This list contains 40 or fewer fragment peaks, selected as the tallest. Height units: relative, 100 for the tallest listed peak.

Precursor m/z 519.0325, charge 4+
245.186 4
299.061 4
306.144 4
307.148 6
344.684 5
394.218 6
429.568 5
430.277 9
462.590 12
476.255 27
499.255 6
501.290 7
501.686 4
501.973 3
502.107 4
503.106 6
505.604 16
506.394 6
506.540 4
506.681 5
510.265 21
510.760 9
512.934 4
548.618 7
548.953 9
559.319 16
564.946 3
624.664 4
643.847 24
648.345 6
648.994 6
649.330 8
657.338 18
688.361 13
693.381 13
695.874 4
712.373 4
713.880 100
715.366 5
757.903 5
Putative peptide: SLKVRDMVTAGQVEEARAL (confidence 0.60)
Observed mass: 2072.101 Da
Peak labels: b12++ = 643.85, b14+++ = 505.60, y5 = 559.32, y6 = 688.36, b13++ = 693.38, b13+++ = 462.59, b15+++ M+1 = 548.95, y4 = 430.28, b15+++ = 548.62, y7++ = 394.22, b12+++ = 429.57, b14++ = 757.90, y6++ = 344.68

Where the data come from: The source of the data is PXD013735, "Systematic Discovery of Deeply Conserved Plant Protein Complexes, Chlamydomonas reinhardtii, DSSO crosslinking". This sample is of Chlamydomonas reinhardtii origin. Sample details: run type: fraction series; strain: UTEX 90; material: whole-cell native extract; treatment: DSSO crosslinking (0.5 mM, 1 hour); extract: size exclusion chromatography fraction of native extract; fraction: SEC fraction 15. Proteolysis was carried out with chymotrypsin. The spectra come from Orbitrap Fusion Lumos, and fragmentation was by CID.